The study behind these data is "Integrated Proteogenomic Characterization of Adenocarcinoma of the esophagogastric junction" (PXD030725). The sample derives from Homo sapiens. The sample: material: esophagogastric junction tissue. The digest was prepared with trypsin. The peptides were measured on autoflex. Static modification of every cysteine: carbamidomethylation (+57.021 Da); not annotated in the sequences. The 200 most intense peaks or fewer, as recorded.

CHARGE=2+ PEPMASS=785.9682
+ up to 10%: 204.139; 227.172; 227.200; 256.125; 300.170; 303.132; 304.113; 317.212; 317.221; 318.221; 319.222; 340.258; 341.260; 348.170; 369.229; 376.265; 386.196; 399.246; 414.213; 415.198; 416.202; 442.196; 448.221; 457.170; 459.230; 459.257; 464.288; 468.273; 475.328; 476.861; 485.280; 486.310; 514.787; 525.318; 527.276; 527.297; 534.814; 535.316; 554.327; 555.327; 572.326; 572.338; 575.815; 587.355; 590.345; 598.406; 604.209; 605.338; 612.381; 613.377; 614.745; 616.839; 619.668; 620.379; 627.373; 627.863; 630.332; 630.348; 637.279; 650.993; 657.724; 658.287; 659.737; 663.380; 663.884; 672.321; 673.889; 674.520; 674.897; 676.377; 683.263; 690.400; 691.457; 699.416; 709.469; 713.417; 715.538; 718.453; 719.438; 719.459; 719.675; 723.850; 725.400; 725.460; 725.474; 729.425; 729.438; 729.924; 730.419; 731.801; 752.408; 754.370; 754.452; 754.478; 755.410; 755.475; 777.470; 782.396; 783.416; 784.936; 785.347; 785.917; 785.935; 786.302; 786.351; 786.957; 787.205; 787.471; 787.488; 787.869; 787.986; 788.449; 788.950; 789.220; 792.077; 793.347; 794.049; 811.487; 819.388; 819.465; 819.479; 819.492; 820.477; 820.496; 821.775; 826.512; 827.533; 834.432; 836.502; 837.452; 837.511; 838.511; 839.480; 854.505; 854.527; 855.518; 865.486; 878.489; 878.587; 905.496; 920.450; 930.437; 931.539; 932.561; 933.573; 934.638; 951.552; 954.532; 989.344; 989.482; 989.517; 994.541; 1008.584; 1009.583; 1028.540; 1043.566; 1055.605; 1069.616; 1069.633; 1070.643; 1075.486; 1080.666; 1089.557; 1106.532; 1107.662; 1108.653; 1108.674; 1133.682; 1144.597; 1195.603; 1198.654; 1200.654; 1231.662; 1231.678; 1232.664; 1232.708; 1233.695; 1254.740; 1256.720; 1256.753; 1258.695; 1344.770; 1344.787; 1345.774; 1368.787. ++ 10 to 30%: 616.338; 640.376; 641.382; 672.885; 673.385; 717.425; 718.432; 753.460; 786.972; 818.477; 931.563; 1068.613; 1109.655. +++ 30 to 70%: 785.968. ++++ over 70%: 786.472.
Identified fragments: {"317.221": "y3", "464.288": "y4", "620.379": "y6", "717.425": "y7", "818.477": "y8", "931.563": "y9", "1068.613": "y10", "534.814": "y10++", "1231.662": "y11", "616.338": "y11++", "1344.770": "y12", "672.885": "y12++", "729.425": "y13++", "227.172": "b2", "340.258": "b3", "640.376": "b5", "753.460": "b6", "854.505": "b7", "951.552": "b8", "1008.584": "b9", "1107.662": "b10", "554.327": "b10++", "1254.740": "b11", "627.863": "b11++", "836.502": "b7-H2O", "612.381": "a5", "826.512": "a7", "777.470": "prec-NH3++", "785.968": "prec++", "414.213": "int. LYH", "527.297": "int. ILYH", "535.316": "y10++ isotope", "616.839": "y11++ isotope", "641.382": "b5 isotope", "718.432": "y7 isotope", "719.438": "y7 2nd isotope", "729.924": "y13++ isotope", "786.472": "prec++ isotope", "786.972": "prec++ 2nd isotope", "787.471": "prec++ 3rd isotope", "819.479": "y8 isotope", "820.477": "y8 2nd isotope", "932.561": "y9 isotope", "933.573": "y9 2nd isotope", "1009.583": "b9 isotope", "1069.616": "y10 isotope", "1108.674": "b10 isotope", "1232.664": "y11 isotope", "1345.774": "y12 isotope"}
Match: IILYHLTPGVFIGK 99%
PTMs: none | Calculated monoisotopic mass: 1569.9283 Da | Mass error: -4.1 ppm | Share of listed intensity explained: 53% | Backbone bonds with an ion: 11 of 13 | Source protein: Periostin (POSTN, Q15063) | Location: 562-575 | Protein's organism: Homo sapiens | Neutral mass: 1569.922 Da